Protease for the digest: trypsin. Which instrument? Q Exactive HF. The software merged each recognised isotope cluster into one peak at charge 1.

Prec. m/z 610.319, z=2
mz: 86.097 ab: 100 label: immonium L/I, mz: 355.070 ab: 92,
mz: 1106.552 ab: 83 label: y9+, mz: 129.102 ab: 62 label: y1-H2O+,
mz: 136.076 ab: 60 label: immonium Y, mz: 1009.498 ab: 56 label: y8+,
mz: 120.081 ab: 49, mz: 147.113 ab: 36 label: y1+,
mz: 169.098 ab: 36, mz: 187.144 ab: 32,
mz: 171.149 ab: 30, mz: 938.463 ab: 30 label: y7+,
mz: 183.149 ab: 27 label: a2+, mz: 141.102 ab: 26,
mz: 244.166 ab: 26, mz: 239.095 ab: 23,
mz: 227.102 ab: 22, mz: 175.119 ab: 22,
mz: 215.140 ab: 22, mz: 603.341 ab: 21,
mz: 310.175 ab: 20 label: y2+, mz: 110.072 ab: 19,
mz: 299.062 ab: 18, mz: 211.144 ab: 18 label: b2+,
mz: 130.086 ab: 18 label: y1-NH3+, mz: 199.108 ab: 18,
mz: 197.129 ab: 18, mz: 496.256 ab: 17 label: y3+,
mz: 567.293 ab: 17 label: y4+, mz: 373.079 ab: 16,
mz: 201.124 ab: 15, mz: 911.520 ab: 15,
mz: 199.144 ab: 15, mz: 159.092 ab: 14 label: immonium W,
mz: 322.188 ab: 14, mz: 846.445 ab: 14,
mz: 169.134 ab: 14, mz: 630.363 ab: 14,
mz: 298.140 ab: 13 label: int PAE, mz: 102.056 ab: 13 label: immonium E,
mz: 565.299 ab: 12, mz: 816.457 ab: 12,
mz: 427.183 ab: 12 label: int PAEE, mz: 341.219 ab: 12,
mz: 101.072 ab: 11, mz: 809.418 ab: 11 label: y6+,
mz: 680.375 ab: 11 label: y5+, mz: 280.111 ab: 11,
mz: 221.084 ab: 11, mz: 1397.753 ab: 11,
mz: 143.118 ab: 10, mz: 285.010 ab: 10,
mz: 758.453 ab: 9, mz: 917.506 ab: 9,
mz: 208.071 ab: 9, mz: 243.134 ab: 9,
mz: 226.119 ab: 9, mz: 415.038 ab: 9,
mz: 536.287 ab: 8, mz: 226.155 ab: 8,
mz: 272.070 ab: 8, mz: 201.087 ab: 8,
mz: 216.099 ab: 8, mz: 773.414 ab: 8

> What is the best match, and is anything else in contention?
  LPAEELAWYK (secure)

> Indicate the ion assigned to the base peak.
For m/z 86.097, the assignment is immonium L/I: the immonium ion of leucine or isoleucine.